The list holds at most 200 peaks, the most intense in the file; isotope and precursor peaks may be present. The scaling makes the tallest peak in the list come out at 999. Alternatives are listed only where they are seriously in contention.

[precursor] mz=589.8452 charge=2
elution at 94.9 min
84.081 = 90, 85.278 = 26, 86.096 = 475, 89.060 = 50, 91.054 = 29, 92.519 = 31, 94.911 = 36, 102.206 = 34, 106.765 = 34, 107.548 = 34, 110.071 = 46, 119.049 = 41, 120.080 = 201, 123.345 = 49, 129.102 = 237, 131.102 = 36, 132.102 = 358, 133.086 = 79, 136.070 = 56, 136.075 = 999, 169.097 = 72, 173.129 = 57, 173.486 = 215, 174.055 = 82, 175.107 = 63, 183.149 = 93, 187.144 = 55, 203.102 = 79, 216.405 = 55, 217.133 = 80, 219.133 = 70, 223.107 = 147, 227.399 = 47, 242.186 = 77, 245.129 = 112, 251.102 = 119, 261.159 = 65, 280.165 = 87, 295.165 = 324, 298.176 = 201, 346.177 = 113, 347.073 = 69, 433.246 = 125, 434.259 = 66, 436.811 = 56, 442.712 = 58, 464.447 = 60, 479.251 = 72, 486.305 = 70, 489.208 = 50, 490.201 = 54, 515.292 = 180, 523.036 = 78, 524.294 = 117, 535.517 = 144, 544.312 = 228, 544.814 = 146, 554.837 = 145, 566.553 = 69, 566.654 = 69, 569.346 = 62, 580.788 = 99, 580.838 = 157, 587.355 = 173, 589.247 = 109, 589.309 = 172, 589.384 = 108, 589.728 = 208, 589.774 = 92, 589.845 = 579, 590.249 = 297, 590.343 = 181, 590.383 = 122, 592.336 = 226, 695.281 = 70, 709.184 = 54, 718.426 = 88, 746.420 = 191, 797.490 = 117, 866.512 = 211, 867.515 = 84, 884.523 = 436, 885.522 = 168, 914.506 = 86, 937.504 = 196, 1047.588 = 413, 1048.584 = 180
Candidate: KLPFTPLSYI
Match probability: 99%
Close rivals: none
Modifications: none
Theoretical neutral mass: 1177.6747 Da
Explained intensity: 58%
Backbone bonds with an ion: 6 of 9
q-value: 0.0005
Protein: Calcium load-activated calcium channel (TMCO1, Q9UM00)
Measured neutral mass: 1177.676 Da
Labelled peaks:
- y1, 132.102
- y2, 295.165
- y5, 592.336
- y8, 937.504
- b2, 242.186
- b4, 486.305
- b5, 587.355
- b7, 797.490
- b8, 884.523
- b9, 1047.588
- b9²⁺, 524.294
- b5-H2O, 569.346
- b8-H2O, 866.512
- b9-H2O²⁺, 515.292
- parent-H2O²⁺, 580.838
- parent²⁺, 589.845
- int PF-CO, 217.133
- int SY-CO, 223.107
- int PF, 245.129
- int SY, 251.102
- int PLS-H2O, 280.165
- int PLS, 298.176
- int PFT, 346.177
- imm(K-NH3), 84.081
- imm(L/I), 86.096
- imm(F), 120.080
- imm(Y), 136.075
- parent²⁺ isotope, 590.343
- b8-H2O isotope, 867.515
- b8 isotope, 885.522
- b9 isotope, 1048.584

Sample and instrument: Derived from Homo sapiens. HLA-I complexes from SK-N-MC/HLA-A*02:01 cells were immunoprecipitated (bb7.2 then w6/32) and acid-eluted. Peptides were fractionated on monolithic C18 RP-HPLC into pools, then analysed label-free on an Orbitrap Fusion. The sample: run type: fraction series; strain: SK-N-MC expressing HLA-A*02:01; material: cells; health: Ewing sarcoma; treatment: interferon gamma; dose: 100 IU/mL; time: 24 h; extract: HLA class I peptides (bb7.2 immunoprecipitation); fraction: 2. Which protease was used? None; the peptides were measured undigested. The measurements used Orbitrap Fusion as the mass spectrometer and HCD for fragmentation.